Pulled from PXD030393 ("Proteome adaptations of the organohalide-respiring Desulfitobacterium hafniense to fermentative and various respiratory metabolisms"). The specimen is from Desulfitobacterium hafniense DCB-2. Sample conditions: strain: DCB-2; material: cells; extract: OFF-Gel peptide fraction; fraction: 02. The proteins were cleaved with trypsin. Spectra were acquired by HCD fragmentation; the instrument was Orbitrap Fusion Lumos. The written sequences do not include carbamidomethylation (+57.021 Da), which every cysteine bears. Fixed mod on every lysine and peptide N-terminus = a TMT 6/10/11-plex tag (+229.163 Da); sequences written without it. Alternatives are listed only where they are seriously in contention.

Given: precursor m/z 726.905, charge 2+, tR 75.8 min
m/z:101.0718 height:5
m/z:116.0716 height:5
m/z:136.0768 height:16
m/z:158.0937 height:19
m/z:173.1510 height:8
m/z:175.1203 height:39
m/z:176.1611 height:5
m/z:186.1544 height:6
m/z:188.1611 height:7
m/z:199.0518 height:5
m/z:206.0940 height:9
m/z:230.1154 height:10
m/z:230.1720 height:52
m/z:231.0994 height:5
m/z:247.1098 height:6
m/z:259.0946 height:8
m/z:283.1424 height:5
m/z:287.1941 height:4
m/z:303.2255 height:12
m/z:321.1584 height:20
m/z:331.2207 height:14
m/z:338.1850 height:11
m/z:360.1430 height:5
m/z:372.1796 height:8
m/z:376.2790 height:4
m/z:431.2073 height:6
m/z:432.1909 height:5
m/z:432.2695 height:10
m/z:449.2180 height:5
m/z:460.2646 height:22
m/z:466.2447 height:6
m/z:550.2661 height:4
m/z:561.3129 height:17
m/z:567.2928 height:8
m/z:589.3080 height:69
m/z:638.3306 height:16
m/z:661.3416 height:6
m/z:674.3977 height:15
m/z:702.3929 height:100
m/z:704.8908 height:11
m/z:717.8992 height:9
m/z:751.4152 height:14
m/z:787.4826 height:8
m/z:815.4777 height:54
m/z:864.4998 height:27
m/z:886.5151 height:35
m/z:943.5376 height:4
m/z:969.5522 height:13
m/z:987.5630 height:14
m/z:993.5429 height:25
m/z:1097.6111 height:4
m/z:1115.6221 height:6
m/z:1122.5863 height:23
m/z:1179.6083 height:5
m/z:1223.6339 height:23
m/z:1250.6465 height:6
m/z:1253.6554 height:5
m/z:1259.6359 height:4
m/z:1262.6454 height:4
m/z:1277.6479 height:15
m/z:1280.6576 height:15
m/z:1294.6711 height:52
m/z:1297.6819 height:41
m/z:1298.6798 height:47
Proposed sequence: TEELIATQYR
Chance of being right: 0.99
Other candidates: n/a
Monoisotopic mass: 1451.7823 Da; Protein match: DUF1156 domain-containing protein (Dhaf_0638, B8FV57); Location: 549-558; Species: Desulfitobacterium hafniense; Order not fixed by the main ion series: none
Ion assignments:
702.3929: b4
589.3080: b3
815.4777: b5
230.1720: tag ion
175.1203: y1
886.5151: b6
864.4998: y7
993.5429: y8
1122.5863: y9
460.2646: b2
321.1584: y2-NH3
158.0937: y1-NH3
561.3129: a3
638.3306: y5
136.0768: imm Y
674.3977: a4
751.4152: y6
331.2207: b1
987.5630: b7
969.5522: b7-H2O
303.2255: a1
338.1850: y2
432.2695: a2
230.1154: int. TQ
717.8992: precursor-H2O^2+
259.0946: int. EE
787.4826: a5
567.2928: y4
372.1796: int. EEL
466.2447: y3
1115.6221: b8
449.2180: y3-NH3
101.0718: imm Q
231.0994: int. EE-CO
1097.6111: b8-H2O
550.2661: y4-NH3